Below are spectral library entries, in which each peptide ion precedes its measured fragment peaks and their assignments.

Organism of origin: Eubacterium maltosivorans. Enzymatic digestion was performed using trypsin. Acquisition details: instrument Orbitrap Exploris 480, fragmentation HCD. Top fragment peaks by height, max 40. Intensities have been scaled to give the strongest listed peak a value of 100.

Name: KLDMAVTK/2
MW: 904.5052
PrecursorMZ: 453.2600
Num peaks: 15
104.053 26 M immonium
105.291 15
108.056 16
129.102 100 y1-H2O
136.076 22
147.113 28 y1
168.018 18
217.135 15
248.161 24 y2
318.111 19 DMA internal
372.831 16
444.748 41 parent-NH3 2+
549.301 17 y5
664.332 44 y6
777.414 37 y7
Match confidence: very high, 99%